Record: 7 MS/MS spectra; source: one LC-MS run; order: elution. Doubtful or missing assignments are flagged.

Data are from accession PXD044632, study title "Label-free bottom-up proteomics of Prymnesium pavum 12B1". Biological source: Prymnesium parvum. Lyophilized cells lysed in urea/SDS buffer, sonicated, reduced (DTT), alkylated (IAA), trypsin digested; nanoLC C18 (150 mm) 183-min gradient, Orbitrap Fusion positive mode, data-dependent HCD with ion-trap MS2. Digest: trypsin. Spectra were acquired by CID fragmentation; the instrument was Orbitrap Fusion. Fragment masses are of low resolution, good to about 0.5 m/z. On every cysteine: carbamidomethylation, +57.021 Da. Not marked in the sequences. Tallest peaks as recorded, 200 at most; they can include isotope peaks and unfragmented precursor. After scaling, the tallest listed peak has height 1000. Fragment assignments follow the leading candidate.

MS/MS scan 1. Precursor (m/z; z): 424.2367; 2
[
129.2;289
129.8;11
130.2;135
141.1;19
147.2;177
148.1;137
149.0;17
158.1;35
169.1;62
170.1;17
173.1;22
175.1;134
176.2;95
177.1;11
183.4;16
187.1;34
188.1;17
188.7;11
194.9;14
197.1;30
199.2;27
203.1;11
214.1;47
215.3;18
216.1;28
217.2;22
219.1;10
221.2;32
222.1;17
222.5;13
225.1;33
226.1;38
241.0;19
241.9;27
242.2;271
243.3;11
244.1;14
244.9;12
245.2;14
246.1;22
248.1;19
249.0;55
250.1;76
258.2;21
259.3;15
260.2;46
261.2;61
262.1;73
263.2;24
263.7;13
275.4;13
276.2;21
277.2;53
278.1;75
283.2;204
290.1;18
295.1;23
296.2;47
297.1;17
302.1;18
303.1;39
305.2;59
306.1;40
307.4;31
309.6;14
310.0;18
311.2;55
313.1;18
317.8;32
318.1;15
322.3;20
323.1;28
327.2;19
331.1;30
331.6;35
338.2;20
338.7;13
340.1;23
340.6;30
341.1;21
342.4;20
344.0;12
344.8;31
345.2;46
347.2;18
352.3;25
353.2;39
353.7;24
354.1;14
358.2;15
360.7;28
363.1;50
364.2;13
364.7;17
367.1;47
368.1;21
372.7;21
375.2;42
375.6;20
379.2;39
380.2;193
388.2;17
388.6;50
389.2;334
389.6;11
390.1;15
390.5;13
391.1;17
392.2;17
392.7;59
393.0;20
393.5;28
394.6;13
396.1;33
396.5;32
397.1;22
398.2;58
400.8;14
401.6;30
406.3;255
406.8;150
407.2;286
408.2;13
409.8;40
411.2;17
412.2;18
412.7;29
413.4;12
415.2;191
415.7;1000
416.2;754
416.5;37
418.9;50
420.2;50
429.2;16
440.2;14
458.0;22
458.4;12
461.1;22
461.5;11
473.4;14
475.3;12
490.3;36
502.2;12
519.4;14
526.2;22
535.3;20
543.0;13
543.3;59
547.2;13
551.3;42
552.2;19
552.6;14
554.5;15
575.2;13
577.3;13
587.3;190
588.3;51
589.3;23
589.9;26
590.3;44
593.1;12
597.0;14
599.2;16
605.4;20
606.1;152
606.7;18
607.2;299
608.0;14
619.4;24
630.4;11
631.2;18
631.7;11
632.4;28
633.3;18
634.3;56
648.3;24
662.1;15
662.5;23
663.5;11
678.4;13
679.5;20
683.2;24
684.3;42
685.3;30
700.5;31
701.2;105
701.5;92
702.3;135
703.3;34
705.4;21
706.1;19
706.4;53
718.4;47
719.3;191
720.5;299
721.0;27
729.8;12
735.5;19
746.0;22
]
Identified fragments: y1-H2O 129.2 | y1 147.2 | a2 173.1 | y2-H2O 242.2 | b3-H2O 311.2 | precursor-H2O 2+ 415.7 | precursor-NH3 2+ 416.2 | b6 or y6-NH3 701.5
Candidate: EAQMKLK
P(correct): 0.35
Not ruled out: QLM[+15.9949]AQLK 0.15; other 0.50
More than one sequence is compatible with the scan.
Observed mass: 846.459 Da

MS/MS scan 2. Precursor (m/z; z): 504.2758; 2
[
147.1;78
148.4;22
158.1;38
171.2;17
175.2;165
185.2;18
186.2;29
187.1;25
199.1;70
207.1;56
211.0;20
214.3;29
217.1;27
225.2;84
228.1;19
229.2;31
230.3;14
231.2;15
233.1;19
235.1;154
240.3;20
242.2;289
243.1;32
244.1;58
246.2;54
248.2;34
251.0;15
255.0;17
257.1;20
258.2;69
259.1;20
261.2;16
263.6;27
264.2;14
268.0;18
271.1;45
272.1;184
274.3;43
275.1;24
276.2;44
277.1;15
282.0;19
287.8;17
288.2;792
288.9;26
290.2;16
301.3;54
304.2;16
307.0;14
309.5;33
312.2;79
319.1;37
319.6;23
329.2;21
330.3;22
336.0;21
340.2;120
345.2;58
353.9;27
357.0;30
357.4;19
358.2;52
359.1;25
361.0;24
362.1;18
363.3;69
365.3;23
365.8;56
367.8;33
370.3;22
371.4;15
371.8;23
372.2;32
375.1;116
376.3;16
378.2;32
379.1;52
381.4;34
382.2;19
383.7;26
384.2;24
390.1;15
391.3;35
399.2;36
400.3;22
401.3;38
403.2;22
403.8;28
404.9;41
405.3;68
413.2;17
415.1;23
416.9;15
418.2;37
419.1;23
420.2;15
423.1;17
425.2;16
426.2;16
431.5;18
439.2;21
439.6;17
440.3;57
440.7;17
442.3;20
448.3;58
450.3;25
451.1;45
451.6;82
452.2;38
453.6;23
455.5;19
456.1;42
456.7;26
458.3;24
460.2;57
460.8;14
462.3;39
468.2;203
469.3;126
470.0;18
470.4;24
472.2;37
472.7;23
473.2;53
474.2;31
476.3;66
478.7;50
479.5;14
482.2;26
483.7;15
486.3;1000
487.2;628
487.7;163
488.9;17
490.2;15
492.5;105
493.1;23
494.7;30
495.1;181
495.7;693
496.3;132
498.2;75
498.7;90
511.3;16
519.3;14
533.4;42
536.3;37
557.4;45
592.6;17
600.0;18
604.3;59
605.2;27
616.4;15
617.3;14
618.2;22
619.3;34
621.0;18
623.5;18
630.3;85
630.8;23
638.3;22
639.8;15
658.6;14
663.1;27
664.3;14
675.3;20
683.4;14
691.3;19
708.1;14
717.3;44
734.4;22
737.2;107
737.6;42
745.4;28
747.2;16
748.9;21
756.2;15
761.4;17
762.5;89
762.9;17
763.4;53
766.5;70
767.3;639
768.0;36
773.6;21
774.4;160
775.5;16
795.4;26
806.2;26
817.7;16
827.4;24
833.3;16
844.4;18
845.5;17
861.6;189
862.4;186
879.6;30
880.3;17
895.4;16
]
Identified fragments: y1 147.1 | a2 235.1 | b3 378.2 | precursor-H2O 2+ 495.7 | y5 630.3 | b6 762.5 | b7 861.6
Candidate: YVDREVVK
P(correct): 0.55
Not ruled out: other 0.45
Observed mass: 1006.537 Da

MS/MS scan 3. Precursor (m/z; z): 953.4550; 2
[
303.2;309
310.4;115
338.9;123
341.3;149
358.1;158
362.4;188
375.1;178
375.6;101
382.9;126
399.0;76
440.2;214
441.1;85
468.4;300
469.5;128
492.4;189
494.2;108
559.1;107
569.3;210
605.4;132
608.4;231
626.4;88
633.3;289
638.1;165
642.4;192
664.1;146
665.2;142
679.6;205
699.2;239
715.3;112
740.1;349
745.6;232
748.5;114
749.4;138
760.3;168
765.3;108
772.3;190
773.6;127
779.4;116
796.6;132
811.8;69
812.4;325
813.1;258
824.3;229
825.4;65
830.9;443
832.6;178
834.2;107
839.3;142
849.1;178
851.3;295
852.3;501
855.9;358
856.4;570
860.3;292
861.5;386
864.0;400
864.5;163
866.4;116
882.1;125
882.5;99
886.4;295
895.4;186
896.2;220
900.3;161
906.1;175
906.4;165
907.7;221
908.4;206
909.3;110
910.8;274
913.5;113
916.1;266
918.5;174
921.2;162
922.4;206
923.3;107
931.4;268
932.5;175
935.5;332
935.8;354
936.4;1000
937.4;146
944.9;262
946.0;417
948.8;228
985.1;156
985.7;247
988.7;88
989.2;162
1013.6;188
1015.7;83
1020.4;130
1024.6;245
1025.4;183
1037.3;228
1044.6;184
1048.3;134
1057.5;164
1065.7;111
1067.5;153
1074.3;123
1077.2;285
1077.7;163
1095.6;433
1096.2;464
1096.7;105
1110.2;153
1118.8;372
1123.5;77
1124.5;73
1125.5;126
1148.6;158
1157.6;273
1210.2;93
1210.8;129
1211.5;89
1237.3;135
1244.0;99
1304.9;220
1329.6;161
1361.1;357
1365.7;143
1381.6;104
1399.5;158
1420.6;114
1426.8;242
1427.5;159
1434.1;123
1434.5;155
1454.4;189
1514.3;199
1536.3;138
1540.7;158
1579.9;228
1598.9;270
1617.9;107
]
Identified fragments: no assignments
Candidate: unidentified
Observed mass: 1904.895 Da

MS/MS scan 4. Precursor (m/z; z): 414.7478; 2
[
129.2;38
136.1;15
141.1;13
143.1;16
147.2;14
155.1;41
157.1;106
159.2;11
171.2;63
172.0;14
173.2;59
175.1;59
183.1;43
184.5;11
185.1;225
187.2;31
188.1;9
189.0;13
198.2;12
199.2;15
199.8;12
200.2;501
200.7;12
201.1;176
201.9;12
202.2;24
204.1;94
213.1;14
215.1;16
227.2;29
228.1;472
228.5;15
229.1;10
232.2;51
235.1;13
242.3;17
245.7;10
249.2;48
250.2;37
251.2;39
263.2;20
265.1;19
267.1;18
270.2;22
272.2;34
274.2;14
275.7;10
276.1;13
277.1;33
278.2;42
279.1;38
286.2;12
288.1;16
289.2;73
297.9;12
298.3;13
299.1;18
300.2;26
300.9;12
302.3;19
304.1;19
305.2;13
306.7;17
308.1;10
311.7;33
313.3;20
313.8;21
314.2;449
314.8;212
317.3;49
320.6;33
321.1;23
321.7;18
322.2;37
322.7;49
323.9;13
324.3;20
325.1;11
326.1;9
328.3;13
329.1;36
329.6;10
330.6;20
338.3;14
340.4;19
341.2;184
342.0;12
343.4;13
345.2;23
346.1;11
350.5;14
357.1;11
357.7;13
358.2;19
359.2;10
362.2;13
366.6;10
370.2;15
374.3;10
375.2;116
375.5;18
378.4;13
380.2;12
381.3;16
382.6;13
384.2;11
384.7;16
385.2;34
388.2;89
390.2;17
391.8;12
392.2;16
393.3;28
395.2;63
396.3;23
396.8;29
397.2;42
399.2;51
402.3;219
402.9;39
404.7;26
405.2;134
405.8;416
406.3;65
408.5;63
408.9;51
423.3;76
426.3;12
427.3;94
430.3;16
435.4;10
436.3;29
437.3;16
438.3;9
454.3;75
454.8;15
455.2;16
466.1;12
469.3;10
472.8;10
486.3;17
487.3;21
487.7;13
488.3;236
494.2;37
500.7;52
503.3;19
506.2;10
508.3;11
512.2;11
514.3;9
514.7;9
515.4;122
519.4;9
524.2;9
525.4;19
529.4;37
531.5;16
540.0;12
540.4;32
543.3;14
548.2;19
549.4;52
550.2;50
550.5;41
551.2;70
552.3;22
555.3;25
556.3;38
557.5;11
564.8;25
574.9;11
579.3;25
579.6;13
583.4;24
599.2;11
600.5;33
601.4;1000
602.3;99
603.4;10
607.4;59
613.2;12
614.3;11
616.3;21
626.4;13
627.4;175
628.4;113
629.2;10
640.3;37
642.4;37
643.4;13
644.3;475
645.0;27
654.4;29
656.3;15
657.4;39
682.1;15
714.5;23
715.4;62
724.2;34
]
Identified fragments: a2 or y1-H2O 157.1 | y1 175.1 | b2 185.1 | y2-NH3 272.2 | y2 289.2 | b3 314.2 | y3 402.3 | precursor-H2O 2+ 405.8 | b4 427.3 | y4 515.4 | b5 540.4 | y5-NH3 627.4 | y5 644.3 | b6 654.4 | y6 715.4
Candidate: LAELLNR
P(correct): 0.85
Not ruled out: LAEILNR 0.05
Leucine and isoleucine cannot be told apart here.
Molecular formula: C36H65N11O11; Precursor mass error: -6.6 ppm; Observed mass: 827.481 Da

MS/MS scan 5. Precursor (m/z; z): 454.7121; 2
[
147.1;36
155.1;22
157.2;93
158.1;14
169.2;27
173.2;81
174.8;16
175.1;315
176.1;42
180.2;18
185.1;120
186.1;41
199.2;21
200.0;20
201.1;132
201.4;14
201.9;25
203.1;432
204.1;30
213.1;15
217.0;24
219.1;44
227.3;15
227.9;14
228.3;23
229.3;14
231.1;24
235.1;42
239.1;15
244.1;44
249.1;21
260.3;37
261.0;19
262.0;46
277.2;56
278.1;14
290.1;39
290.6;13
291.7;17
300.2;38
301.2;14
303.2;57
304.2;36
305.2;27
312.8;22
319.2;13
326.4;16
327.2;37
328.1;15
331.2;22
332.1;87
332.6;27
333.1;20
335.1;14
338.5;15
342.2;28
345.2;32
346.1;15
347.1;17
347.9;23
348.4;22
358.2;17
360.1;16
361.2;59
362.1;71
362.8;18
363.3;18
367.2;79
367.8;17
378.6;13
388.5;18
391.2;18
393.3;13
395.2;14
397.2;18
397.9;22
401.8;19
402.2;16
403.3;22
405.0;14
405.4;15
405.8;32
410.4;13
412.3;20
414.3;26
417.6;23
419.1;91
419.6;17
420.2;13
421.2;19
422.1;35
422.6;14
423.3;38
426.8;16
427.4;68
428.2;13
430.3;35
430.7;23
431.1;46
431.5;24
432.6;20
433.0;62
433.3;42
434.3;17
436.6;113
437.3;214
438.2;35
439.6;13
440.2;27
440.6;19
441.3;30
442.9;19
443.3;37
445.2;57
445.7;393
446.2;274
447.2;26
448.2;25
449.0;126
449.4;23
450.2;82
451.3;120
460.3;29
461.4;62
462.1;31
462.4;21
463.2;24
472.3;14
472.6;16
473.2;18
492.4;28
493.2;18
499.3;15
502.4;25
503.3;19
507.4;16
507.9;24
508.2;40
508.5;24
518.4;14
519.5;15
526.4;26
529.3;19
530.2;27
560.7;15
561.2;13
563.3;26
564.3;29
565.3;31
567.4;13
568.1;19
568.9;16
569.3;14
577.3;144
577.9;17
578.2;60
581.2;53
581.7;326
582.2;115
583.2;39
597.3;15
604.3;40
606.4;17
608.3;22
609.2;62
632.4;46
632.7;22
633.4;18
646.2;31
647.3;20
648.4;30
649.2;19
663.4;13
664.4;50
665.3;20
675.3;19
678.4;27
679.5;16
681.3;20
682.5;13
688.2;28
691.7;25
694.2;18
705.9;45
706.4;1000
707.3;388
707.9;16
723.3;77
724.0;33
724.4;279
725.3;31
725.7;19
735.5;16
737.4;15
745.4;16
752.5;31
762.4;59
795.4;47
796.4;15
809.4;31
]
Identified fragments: y1 147.1 | a2 175.1 | b2-H2O 185.1 | b2 203.1 | y2 260.3 | y3 331.2 | b3 332.1 | y7 2+ 419.1 | b4-H2O 445.2 | precursor-H2O 2+ 445.7 | y5 577.3 | y6 706.4 | y6 isotope 707.3 | b7 762.4
Candidate: AMEMDALK
P(correct): 0.95
Molecular formula: C37H65N9O13S2; Precursor mass error: -5.1 ppm; Source protein: RIB43A-like with coiled-coils protein 2 (AB1Y20_023258, A0AB34JCN4); Observed mass: 907.410 Da

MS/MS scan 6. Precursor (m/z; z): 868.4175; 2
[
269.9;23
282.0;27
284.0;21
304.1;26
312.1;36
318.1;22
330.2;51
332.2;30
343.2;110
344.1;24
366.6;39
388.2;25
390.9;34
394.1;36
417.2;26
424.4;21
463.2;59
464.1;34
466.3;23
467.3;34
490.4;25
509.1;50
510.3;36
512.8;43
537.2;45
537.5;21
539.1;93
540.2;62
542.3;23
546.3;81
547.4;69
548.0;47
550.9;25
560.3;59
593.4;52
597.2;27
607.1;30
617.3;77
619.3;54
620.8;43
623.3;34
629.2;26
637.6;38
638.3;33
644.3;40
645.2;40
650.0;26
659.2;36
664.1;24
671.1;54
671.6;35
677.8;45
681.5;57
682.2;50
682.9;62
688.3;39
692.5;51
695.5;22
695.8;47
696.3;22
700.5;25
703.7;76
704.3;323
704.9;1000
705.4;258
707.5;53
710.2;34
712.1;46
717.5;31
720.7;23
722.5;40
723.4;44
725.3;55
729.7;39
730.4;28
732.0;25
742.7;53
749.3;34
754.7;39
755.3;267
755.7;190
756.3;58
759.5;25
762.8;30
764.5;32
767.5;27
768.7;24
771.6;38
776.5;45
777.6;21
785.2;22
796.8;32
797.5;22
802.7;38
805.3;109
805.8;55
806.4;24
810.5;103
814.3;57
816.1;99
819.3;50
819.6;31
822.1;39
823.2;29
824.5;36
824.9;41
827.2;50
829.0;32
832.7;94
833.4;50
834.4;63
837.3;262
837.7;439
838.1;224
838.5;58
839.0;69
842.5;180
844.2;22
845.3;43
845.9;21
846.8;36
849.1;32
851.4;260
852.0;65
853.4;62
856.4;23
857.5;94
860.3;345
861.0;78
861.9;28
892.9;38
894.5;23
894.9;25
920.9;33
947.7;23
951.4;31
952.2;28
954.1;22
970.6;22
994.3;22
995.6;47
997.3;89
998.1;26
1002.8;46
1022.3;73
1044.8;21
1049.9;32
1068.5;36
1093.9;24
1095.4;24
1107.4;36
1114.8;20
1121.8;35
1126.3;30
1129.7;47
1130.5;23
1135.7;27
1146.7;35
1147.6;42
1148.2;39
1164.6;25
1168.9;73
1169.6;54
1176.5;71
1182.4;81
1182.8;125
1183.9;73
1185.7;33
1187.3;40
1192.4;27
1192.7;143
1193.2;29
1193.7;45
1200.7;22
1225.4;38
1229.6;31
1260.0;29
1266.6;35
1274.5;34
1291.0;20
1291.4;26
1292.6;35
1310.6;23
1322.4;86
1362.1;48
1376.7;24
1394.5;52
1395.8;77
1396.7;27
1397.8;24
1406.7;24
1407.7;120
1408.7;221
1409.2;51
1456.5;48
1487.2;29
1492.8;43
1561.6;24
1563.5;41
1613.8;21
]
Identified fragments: no assignments
Candidate: no confident match
Observed mass: 1734.820 Da

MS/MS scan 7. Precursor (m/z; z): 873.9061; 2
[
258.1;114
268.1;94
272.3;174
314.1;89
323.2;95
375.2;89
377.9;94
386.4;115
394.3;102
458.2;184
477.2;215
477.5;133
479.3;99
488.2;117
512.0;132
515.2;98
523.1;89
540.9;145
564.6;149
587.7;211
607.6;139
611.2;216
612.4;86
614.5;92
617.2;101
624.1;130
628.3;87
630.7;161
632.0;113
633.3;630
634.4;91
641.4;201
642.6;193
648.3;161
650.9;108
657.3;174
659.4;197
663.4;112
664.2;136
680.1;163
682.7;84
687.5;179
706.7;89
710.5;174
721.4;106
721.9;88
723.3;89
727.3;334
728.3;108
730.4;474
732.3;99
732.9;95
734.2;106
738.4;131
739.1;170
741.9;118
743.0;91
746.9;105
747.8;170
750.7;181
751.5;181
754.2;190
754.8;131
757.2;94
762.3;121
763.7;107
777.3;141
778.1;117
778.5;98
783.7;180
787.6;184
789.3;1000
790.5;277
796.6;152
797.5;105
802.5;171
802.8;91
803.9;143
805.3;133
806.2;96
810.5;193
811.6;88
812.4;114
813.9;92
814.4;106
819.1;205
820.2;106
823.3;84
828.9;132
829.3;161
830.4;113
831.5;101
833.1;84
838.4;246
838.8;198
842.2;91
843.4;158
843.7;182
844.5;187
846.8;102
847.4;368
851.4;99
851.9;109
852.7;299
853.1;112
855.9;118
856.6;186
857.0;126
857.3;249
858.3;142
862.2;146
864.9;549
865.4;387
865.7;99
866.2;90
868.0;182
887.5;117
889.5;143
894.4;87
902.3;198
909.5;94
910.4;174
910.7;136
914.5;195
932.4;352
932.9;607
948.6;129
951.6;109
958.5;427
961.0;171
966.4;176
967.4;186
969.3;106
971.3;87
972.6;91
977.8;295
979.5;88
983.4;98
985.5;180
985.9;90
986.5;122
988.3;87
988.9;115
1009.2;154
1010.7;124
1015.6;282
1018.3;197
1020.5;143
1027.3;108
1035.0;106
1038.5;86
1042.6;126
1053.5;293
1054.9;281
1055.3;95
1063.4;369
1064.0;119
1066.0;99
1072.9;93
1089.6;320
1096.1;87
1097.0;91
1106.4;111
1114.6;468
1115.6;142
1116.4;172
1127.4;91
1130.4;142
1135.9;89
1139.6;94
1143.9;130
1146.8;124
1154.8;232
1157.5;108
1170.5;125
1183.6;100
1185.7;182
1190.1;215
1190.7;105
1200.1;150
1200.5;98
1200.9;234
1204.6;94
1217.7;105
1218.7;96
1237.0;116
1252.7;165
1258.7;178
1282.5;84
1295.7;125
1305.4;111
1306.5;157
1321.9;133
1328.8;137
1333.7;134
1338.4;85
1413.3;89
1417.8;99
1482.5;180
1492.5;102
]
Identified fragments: no assignments
Candidate: no peptide assigned
Observed mass: 1745.798 Da